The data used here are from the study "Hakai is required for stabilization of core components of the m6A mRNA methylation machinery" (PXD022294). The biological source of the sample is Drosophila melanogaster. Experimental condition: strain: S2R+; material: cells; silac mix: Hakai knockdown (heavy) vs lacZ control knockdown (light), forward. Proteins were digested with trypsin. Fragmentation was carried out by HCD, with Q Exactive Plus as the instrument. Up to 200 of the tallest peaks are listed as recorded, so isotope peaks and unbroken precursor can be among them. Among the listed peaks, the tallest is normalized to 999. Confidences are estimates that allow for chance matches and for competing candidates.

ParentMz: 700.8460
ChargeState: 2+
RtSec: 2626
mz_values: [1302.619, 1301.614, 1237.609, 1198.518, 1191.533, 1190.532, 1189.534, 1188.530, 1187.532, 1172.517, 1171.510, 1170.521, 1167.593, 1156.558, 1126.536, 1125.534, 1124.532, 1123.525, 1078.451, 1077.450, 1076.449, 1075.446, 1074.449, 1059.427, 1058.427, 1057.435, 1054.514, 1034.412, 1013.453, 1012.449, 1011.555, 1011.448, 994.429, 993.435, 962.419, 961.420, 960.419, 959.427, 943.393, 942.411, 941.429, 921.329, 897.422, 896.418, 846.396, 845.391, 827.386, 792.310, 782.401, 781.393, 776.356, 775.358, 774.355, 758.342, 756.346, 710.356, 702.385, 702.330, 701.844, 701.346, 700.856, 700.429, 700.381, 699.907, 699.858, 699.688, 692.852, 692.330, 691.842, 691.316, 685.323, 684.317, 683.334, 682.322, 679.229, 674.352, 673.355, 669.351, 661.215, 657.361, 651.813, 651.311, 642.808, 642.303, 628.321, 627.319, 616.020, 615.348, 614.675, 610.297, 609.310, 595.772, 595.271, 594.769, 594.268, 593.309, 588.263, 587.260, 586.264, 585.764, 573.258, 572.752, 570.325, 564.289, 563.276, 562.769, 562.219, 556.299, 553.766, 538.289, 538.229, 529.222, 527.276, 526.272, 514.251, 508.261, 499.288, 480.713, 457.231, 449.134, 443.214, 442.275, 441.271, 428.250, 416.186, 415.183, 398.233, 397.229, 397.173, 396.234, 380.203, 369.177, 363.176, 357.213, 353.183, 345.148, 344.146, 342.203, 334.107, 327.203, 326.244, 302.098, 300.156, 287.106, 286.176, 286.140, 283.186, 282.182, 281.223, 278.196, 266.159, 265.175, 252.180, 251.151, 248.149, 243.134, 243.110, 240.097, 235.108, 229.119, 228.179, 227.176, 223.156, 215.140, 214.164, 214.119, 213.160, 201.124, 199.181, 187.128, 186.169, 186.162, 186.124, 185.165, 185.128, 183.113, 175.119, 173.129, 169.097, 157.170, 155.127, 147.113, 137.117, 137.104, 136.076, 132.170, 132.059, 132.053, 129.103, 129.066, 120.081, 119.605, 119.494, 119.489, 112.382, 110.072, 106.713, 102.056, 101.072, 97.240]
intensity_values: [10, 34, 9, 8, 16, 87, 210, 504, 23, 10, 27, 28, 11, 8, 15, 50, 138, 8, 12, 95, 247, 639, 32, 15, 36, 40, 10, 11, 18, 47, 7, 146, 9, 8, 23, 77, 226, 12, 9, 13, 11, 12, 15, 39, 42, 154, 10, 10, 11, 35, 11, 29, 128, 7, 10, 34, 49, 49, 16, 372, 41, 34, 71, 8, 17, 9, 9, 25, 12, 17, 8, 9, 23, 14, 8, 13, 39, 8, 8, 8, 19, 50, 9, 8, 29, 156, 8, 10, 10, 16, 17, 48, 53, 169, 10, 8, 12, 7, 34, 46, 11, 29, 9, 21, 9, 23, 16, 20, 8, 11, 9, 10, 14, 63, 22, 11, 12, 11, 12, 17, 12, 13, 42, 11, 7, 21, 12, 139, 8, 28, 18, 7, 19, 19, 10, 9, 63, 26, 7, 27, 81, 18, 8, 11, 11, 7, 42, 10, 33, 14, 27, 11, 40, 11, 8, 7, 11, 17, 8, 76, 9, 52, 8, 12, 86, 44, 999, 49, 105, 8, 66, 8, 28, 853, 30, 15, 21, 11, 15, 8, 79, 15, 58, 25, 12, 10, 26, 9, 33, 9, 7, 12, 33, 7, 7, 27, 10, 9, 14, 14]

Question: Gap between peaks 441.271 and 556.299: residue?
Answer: The residue matching the gap of 115.028 is aspartate (D), residue mass 115.027.

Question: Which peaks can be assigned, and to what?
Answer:
m/z 155.13: y1+ +K[+8.0142]
m/z 283.19: y2+ +Q
m/z 397.23: y3+ +N
m/z 526.27: y4+ +E
m/z 627.32: y5+ +T
m/z 774.36: y6+ +M[+15.9949]
m/z 845.39: y7+ +A
m/z 960.42: y8+ +D
m/z 480.71: y8++
m/z 1075.45: y9+ +D
m/z 538.23: y9++
m/z 1188.53: y10+ +I
m/z 594.77: y10++
m/z 1301.61: y11+ +L
m/z 651.31: y11++
m/z 213.16: b2+ +VL
m/z 326.24: b3+ +I
m/z 441.27: b4+ +D
m/z 556.30: b5+ +D
m/z 137.12: y1-H2O+
m/z 265.18: y2-H2O+
m/z 266.16: y2-NH3+
m/z 380.20: y3-NH3+
m/z 508.26: y4-H2O+
m/z 609.31: y5-H2O+
m/z 610.30: y5-NH3+
m/z 710.36: y6-CH4SO+
m/z 781.39: y7-CH4SO+
m/z 827.39: y7-H2O+
m/z 896.42: y8-CH4SO+
m/z 942.41: y8-H2O+
m/z 943.39: y8-NH3+
m/z 1011.45: y9-CH4SO+
m/z 1057.44: y9-H2O+
m/z 529.22: y9-H2O++
m/z 1124.53: y10-CH4SO+
m/z 1170.52: y10-H2O+
m/z 1171.51: y10-NH3+
m/z 562.77: y10-CH4SO++
m/z 585.76: y10-H2O++
m/z 1237.61: y11-CH4SO+
m/z 642.30: y11-H2O++
m/z 538.29: b5-H2O+
m/z 185.17: a2+
m/z 691.84: prec-H2O++
m/z 692.33: prec-NH3++
m/z 199.18: int. LI-CO
m/z 201.12: int. ID-CO
m/z 227.18: int. LI
m/z 229.12: int. ID
m/z 243.11: int. NQ
m/z 302.10: int. DDA
m/z 334.11: int. DAM[+15.9949]
m/z 342.20: int. LID
m/z 344.15: int. IDD
m/z 415.18: int. IDDA
m/z 449.13: int. DDAM[+15.9949]
m/z 457.23: int. LIDD
m/z 101.07: imm Q
m/z 102.06: imm E
m/z 186.17: a2+ 13C
m/z 214.16: b2+ 13C
m/z 228.18: int. LI 13C
m/z 345.15: int. IDD 13C
m/z 398.23: y3+ 13C
m/z 416.19: int. IDDA 13C
m/z 442.28: b4+ 13C
m/z 527.28: y4+ 13C
m/z 563.28: y10-CH4SO++ 13C
m/z 586.26: y10-H2O++ 13C
m/z 595.27: y10++ 13C
m/z 595.77: y10++ 13C2
m/z 628.32: y5+ 13C
m/z 642.81: y11-H2O++ 13C
m/z 651.81: y11++ 13C
m/z 775.36: y6+ 13C
m/z 776.36: y6+ 13C2
m/z 782.40: y7-CH4SO+ 13C
m/z 846.40: y7+ 13C
m/z 897.42: y8-CH4SO+ 13C
m/z 961.42: y8+ 13C
m/z 962.42: y8+ 13C2
m/z 1012.45: y9-CH4SO+ 13C
m/z 1013.45: y9-CH4SO+ 13C2
m/z 1076.45: y9+ 13C
m/z 1077.45: y9+ 13C2
m/z 1078.45: y9+ 13C3
m/z 1125.53: y10-CH4SO+ 13C
m/z 1126.54: y10-CH4SO+ 13C2
m/z 1172.52: y10-NH3+ 13C
m/z 1189.53: y10+ 13C
m/z 1190.53: y10+ 13C2
m/z 1191.53: y10+ 13C3
m/z 1302.62: y11+ 13C

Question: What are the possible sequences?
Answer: {"VLIDDAM[+15.9949]TENQK[+8.0142]": 0.99}

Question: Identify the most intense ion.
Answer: What appears at m/z 213.160 is b2+, namely the first 2 residues (VL), charge 1+.

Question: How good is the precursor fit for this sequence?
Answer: Theory gives m/z 700.8445; the error is then +2.1 ppm.